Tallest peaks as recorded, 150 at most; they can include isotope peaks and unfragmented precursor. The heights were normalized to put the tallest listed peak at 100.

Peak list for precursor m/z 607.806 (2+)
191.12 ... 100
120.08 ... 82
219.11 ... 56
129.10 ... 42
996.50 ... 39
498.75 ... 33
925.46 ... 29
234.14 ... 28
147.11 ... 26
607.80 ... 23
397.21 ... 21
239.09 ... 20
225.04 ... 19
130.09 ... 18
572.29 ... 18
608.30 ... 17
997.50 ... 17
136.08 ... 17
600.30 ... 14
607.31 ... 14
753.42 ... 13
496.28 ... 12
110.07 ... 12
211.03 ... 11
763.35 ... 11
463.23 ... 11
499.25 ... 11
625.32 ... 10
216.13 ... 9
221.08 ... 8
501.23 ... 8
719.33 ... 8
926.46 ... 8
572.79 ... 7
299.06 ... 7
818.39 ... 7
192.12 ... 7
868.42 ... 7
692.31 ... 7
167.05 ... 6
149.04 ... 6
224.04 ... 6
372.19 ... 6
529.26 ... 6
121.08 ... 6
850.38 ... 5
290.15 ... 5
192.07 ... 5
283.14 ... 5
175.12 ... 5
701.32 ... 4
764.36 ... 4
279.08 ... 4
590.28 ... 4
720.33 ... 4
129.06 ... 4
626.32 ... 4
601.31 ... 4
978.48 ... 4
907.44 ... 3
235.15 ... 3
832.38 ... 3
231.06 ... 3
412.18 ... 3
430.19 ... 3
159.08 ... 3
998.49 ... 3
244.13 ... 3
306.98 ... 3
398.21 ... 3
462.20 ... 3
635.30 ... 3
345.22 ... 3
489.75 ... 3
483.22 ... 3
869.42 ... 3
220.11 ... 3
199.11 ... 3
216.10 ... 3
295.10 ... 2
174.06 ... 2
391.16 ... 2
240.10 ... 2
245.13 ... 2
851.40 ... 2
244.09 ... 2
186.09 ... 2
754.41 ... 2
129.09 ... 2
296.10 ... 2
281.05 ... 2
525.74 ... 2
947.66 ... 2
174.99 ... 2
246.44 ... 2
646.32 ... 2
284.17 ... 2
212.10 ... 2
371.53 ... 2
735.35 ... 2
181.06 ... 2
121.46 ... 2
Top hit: AFAGDKEVYSK
How sure: near certain, 99%
Elemental formula: C55H83N13O18 | Monoisotopic mass: 1213.5979 Da | Bonds covered: 9 of 10 | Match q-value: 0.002 | Residues the ladder does not order: G4-D5
Interpreted peaks:
ion	m/z
imm(F)	120.08
imm(F) 13C	121.08
int(AG)	129.06
y1-H2O	129.10
y1-NH3	130.09
imm(Y)	136.08
y1	147.11
a2	191.12
a2 13C	192.12
y2-H2O	216.13
b2	219.11
b2 13C	220.11
y2	234.14
y2 13C	235.15
int(AGD)	244.09
int(DK)	244.13
b3	290.15
int(AGDK)	372.19
int(FAGD)	391.16
y3	397.21
y3 13C	398.21
int(GDKE)	430.19
b5	462.20
y8^2	463.23
y9-H2O^2	489.75
y4	496.28
y9^2	498.75
y9^2 13C	499.25
b10-H2O^2	525.74
y10^2	572.29
y10^2 13C	572.79
p^2	607.80
p^2 13C	608.30
y5	625.32
y5 13C	626.32
b7-H2O	701.32
b7	719.33
y6	753.42
b8	818.39
y8-H2O	907.44
y8	925.46
y9-H2O	978.48
y9	996.50
y9 13C	997.50

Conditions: Digestion: trypsin. The instrument used was Q Exactive HF.